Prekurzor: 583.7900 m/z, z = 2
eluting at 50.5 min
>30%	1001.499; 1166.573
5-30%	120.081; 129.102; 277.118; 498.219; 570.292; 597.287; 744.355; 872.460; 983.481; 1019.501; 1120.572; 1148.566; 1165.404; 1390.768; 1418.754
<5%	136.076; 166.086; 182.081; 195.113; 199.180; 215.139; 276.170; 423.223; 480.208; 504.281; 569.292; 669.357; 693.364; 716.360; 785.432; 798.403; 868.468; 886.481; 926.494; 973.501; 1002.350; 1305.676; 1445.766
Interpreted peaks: 120.081 = imm. F; 166.086 = y1; 277.118 = y2-H2O; 423.223 = y3; 480.208 = b4-H2O; 498.219 = b4; 504.281 = int(KEVF); 569.292 = a5; 570.292 = y4; 597.287 = b5; 669.357 = y5; 716.360 = a6; 744.355 = b6; 798.403 = y6; 926.494 = y7; 973.501 = a8; 983.481 = b8-H2O; 1001.499 = b8; 1166.573 = precursor
Proposed peptides:
- [-17.0265]-QEKEVFKEF (confidence 0.99)
Mods: cyclisation to pyroglutamate on the N-terminus | Formula: C55H79N11O17 | Error: -0.1 ppm | Cleavages seen: 6 of 8 | From protein: Huntingtin (HTT, P42858) | Order taken from the database: Q1-E2, K7-E8

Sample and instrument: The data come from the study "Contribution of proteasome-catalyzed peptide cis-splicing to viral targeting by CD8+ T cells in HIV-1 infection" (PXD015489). Sampled organism(s): Homo sapiens. Sample conditions: strain: C8166; material: T cell line cells; treatment: uninfected; extract: HLA class I-bound peptides (W6/32 immunoprecipitation). No protease digestion was performed before the peptides were measured. Instrument of acquisition: Orbitrap Fusion Lumos.